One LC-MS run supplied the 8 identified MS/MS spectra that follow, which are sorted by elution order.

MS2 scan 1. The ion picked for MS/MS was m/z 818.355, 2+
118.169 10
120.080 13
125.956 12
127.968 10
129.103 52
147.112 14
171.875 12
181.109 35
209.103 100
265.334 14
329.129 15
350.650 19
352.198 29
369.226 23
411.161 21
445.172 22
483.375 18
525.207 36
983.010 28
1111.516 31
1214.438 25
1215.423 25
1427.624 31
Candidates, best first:
  HASDNPSC(cam)SEEFKK, good
Modified residues: carbamidomethylation on C8
Matched intensity: 60%
Order not fixed by the main ion series: H1-A2, S3-D4, P6-E11, F12-K13
Peak labels: 147.112 -> y1 | 1111.516 -> y9 | 1427.624 -> y12 | 209.103 -> b2 | 411.161 -> b4 | 525.207 -> b5 | 1214.438 -> b11 | 129.103 -> y1-H2O | 181.109 -> a2 | 120.080 -> imm. F

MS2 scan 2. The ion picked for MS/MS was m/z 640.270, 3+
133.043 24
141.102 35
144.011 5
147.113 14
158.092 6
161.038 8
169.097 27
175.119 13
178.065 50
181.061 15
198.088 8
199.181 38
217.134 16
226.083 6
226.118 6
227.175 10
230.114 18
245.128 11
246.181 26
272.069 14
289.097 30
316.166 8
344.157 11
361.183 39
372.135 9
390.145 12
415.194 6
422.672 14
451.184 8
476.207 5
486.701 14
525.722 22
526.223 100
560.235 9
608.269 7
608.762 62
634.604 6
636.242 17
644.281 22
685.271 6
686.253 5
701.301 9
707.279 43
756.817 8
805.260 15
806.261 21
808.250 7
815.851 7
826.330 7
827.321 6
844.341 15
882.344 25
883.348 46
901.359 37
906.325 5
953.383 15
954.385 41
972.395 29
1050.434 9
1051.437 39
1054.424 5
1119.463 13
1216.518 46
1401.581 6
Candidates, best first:
  C(cam)QTQNAPFAGHAC(cam)DGER, firm
Modified residues: carbamidomethylation on C1 and carbamidomethylation on C13
Matched intensity: 61%
Order not fixed by the main ion series: C1-Q2, G15-E16
Peak labels: 175.119 -> y1 | 361.183 -> y3 | 476.207 -> y4 | 636.242 -> y5 | 707.279 -> y6 | 844.341 -> y7 | 422.672 -> y7²⁺ | 901.359 -> y8 | 451.184 -> y8²⁺ | 972.395 -> y9 | 486.701 -> y9²⁺ | 1119.463 -> y10 | 560.235 -> y10²⁺ | 1216.518 -> y11 | 608.762 -> y11²⁺ | 644.281 -> y12²⁺ | 701.301 -> y13²⁺ | 815.851 -> y15²⁺ | 289.097 -> b2 | 390.145 -> b3 | 158.092 -> y1-NH3 | 344.157 -> y3-NH3 | 826.330 -> y7-H2O | 883.348 -> y8-H2O | 954.385 -> y9-H2O | 756.817 -> y14-NH3²⁺ | 272.069 -> b2-NH3 | 372.135 -> b3-H2O | 685.271 -> b6-H2O | 686.253 -> b6-NH3 | 133.043 -> a1 | 141.102 -> AP-CO internal | 169.097 -> AP internal | 217.134 -> PF-CO internal | 230.114 -> QT internal | 245.128 -> PF internal | 316.166 -> APF internal | 415.194 -> TQNA internal
Looks chimeric with: IIPAGGC(cam)SC(cam)DVK (2+, m/z 638.81): 147.113 -> y1 | 227.175 -> b2 | 246.181 -> y2 | 608.269 -> y5 | 882.344 -> y8 | 953.383 -> y9 | 1050.434 -> y10

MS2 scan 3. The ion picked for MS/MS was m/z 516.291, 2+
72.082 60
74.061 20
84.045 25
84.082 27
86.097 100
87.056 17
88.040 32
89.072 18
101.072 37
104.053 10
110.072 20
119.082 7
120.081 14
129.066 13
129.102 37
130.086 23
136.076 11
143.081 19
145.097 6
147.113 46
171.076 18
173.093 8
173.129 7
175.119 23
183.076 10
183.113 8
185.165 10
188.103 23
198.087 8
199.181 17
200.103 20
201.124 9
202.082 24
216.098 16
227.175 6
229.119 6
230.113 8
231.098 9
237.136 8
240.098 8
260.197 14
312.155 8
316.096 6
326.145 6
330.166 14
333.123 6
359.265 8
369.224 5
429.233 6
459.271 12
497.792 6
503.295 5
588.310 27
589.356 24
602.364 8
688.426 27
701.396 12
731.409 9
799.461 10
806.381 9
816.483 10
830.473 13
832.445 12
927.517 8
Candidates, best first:
  NTQVTEVIK, firm
Modified residues: none
Matched intensity: 55%
Order not fixed by the main ion series: T5-E6
Peak labels: 147.113 -> y1 | 260.197 -> y2 | 359.265 -> y3 | 589.356 -> y5 | 688.426 -> y6 | 816.483 -> y7 | 459.271 -> y8²⁺ | 216.098 -> b2 | 129.102 -> y1-H2O | 130.086 -> y1-NH3 | 799.461 -> y7-NH3 | 198.087 -> b2-H2O | 326.145 -> b3-H2O | 87.056 -> a1 | 188.103 -> a2 | 312.155 -> VTE-H2O internal | 330.166 -> VTE internal | 429.233 -> VTEV internal | 72.082 -> imm. V | 74.061 -> imm. T | 84.045 -> imm. E-H2O | 84.082 -> imm. K-NH3 | 86.097 -> imm. L/I | 101.072 -> imm. Q
Looks chimeric with: AQVEVSQIR (2+, m/z 515.29): 175.119 -> y1 | 200.103 -> b2 | 503.295 -> y4 | 602.364 -> y5 | 731.409 -> y6 | 830.473 -> y7

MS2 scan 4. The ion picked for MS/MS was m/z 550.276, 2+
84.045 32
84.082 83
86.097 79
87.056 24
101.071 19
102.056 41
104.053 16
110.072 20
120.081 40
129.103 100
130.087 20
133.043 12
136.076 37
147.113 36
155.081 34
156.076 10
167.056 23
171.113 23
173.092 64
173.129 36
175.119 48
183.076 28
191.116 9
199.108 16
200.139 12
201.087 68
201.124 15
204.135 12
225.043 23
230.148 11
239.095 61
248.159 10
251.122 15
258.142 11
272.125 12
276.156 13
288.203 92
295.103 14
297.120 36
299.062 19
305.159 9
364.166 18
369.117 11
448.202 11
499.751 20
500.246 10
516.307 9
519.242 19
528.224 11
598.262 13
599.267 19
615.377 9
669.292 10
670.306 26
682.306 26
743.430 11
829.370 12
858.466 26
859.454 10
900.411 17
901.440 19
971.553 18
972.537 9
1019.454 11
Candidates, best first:
  TPSGQYFATK, good
Modified residues: none
Matched intensity: 29%
Order not fixed by the main ion series: S3-A8
Peak labels: 147.113 -> y1 | 248.159 -> y2 | 901.440 -> y8 | 499.751 -> y9²⁺ | 199.108 -> b2 | 129.103 -> y1-H2O | 130.087 -> y1-NH3 | 230.148 -> y2-H2O | 171.113 -> a2 | 258.142 -> a3 | 84.045 -> imm. Q-NH3 | 84.082 -> imm. K-NH3 | 101.071 -> imm. Q | 120.081 -> imm. F | 136.076 -> imm. Y
Looks chimeric with: AEAFYAGDEK (2+, m/z 550.75): 201.087 -> b2 | 272.125 -> b3 | 276.156 -> y2 | 448.202 -> y4 | 519.242 -> y5 | 682.306 -> y6 | 829.370 -> y7 | 900.411 -> y8

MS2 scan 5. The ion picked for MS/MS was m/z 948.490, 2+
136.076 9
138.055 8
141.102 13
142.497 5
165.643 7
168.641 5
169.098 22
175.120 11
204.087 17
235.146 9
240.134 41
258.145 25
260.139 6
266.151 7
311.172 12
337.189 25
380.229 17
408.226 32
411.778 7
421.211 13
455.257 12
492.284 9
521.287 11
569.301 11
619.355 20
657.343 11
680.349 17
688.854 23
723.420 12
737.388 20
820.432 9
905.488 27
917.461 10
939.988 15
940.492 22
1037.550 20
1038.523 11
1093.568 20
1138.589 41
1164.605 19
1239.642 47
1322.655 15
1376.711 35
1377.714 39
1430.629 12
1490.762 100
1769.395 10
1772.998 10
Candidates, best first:
  TGVYVHTTGQELGGHAIR, good
Modified residues: none
Matched intensity: 42%
Order not fixed by the main ion series: T1-V3, G9-E11, L12-I17
Peak labels: 175.120 -> y1 | 723.420 -> y7 | 1037.550 -> y10 | 1138.589 -> y11 | 1239.642 -> y12 | 1376.711 -> y13 | 688.854 -> y13²⁺ | 258.145 -> b3 | 421.211 -> b4 | 657.343 -> b6 | 680.349 -> y13-NH3²⁺ | 240.134 -> b3-H2O | 939.988 -> parent-NH3²⁺ | 136.076 -> imm. Y | 940.492 -> parent-NH3²⁺ M+1 | 1377.714 -> y13 M+1

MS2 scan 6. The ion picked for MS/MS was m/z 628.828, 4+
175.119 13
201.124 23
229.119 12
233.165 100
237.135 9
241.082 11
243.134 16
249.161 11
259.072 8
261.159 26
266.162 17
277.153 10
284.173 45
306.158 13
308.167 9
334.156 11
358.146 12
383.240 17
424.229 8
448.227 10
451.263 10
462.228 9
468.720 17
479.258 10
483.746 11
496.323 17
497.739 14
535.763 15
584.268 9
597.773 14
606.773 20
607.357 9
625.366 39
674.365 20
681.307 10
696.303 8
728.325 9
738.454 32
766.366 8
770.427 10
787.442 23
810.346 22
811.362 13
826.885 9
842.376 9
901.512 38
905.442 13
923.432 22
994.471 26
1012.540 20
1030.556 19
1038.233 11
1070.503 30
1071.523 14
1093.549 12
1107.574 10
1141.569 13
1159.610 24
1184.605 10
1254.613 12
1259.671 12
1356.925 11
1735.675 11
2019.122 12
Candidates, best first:
  FIEVSHWGNIAVEEYIELVHK, firm
Modified residues: none
Matched intensity: 54%
Order not fixed by the main ion series: F1-I2, E3-N9, I10-A11, H20-K21
Peak labels: 284.173 -> y2 | 383.240 -> y3 | 496.323 -> y4 | 625.366 -> y5 | 738.454 -> y6 | 901.512 -> y7 | 451.263 -> y7²⁺ | 1030.556 -> y8 | 1159.610 -> y9 | 261.159 -> b2 | 1070.503 -> b9 | 535.763 -> b9²⁺ | 1254.613 -> b11 | 266.162 -> y2-H2O | 607.357 -> y5-H2O | 1012.540 -> y8-H2O | 1141.569 -> y9-H2O | 233.165 -> a2 | 201.124 -> EV-CO internal | 229.119 -> EV internal | 237.135 -> VH internal | 243.134 -> IE internal | 249.161 -> YI-CO internal | 277.153 -> YI internal | 479.258 -> ELVH internal

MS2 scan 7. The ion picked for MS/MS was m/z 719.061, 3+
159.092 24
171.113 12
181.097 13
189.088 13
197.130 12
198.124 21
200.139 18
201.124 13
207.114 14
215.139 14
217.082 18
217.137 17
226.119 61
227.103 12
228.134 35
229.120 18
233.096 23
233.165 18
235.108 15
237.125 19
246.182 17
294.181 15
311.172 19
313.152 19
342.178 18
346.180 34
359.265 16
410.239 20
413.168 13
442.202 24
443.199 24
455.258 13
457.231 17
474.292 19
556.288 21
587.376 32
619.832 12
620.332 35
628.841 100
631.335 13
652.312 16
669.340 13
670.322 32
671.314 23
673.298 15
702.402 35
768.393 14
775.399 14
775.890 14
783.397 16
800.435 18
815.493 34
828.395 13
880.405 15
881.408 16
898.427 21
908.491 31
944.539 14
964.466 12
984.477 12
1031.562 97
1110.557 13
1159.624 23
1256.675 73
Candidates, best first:
  GGINLTMLVPQSELDLDLVK, firm
Modified residues: none
Matched intensity: 64%
Order not fixed by the main ion series: G1-I3, T6-L8, V19-K20
Peak labels: 246.182 -> y2 | 359.265 -> y3 | 474.292 -> y4 | 587.376 -> y5 | 702.402 -> y6 | 815.493 -> y7 | 944.539 -> y8 | 1031.562 -> y9 | 1159.624 -> y10 | 1256.675 -> y11 | 628.841 -> y11²⁺ | 228.134 -> b3 | 342.178 -> b4 | 455.258 -> b5 | 800.435 -> b8 | 619.832 -> y11-H2O²⁺ | 620.332 -> y11-NH3²⁺ | 669.340 -> b7-H2O | 670.322 -> b7-NH3 | 200.139 -> a3 | 171.113 -> GI internal | 189.088 -> SE-CO internal | 197.130 -> VP internal | 198.124 -> PQ-CO internal | 201.124 -> LD-CO internal | 215.139 -> LT internal | 217.082 -> SE internal | 226.119 -> PQ internal | 229.120 -> LD internal | 233.096 -> TM internal | 313.152 -> PQS internal | 346.180 -> LTM internal | 457.231 -> LDLD internal

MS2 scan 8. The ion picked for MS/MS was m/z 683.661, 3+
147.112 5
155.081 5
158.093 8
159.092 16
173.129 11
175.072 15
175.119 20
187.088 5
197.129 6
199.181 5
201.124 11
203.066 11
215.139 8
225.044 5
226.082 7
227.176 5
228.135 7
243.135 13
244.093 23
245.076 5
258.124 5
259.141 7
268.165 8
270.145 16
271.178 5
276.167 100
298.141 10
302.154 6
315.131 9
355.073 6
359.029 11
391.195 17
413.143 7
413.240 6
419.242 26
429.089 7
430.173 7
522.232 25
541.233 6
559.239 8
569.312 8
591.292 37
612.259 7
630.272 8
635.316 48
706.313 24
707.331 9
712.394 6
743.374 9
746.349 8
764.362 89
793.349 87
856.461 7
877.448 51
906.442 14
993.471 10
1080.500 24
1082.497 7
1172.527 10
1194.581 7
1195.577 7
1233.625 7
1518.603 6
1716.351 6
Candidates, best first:
  DSLNEAWENLLELMDTR, firm
Modified residues: none
Matched intensity: 59%
Order not fixed by the main ion series: D1-S2, L3-E5, E8-L10
Peak labels: 175.119 -> y1 | 276.167 -> y2 | 391.195 -> y3 | 522.232 -> y4 | 635.316 -> y5 | 764.362 -> y6 | 877.448 -> y7 | 1233.625 -> y10 | 203.066 -> b2 | 559.239 -> b5 | 630.272 -> b6 | 1172.527 -> b10 | 158.093 -> y1-NH3 | 259.141 -> y2-NH3 | 746.349 -> y6-H2O | 298.141 -> b3-H2O | 541.233 -> b5-H2O | 612.259 -> b6-H2O | 175.072 -> a2 | 173.129 -> SL-CO internal | 199.181 -> LL-CO internal | 201.124 -> SL internal | 215.139 -> LE-CO internal | 226.082 -> NE-H2O internal | 227.176 -> LL internal | 228.135 -> LN internal | 243.135 -> LE internal | 244.093 -> NE internal | 258.124 -> AW internal | 315.131 -> NEA internal | 430.173 -> WEN internal | 159.092 -> imm. W
Looks chimeric with: SSLGPLGMLLSSLSDGDMIR (3+, m/z 683.69): 419.242 -> y3 | 591.292 -> y5 | 743.374 -> b8 | 793.349 -> y7 | 856.461 -> b9 | 906.442 -> y8 | 993.471 -> y9 | 1080.500 -> y10

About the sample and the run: Protease: trypsin. The fragmentation method was HCD.